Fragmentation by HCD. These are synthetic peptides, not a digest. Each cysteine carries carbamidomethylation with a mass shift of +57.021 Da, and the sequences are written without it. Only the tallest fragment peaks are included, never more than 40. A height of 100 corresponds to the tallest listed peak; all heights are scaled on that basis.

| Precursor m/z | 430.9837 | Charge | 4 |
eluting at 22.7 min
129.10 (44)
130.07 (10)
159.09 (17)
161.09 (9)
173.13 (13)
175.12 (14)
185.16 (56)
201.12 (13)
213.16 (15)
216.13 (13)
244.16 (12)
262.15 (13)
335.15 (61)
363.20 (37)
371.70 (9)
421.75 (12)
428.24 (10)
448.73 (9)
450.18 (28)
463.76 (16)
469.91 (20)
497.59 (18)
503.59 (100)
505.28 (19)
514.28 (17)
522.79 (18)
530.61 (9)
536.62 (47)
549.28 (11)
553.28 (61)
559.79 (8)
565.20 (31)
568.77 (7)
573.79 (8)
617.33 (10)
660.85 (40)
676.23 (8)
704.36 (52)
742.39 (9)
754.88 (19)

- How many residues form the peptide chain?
  The peptide has 15 residues.

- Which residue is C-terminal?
  Arginine, symbol R.

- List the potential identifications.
  LVTSSKPRTMAWTSR
Assignment confidence: 0.99

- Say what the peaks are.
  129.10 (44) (none)
130.07 (10) (none)
159.09 (17) (imm W)
161.09 (9) (none)
173.13 (13) (internal VT-28)
175.12 (14) (y1)
185.16 (56) (a2)
201.12 (13) (internal VT)
213.16 (15) (b2)
216.13 (13) (internal SK)
244.16 (12) (none)
262.15 (13) (y2)
335.15 (61) (none)
363.20 (37) (y3)
371.70 (9) (none)
421.75 (12) (none)
428.24 (10) (none)
448.73 (9) (none)
450.18 (28) (none)
463.76 (16) (none)
469.91 (20) (y12^3+)
497.59 (18) (none)
503.59 (100) (y13^3+)
505.28 (19) (none)
514.28 (17) (none)
522.79 (18) (none)
530.61 (9) (none)
536.62 (47) (y14^3+)
549.28 (11) (y4)
553.28 (61) (y9^2+)
559.79 (8) (none)
565.20 (31) (none)
568.77 (7) (none)
573.79 (8) (none)
617.33 (10) (y10^2+)
660.85 (40) (y11^2+)
676.23 (8) (none)
704.36 (52) (y12^2+)
742.39 (9) (none)
754.88 (19) (y13^2+)

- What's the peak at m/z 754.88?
  At m/z 754.88: y13^2+, corresponding to the last 13 residues (TSSKPRTMAWTSR), charge 2+.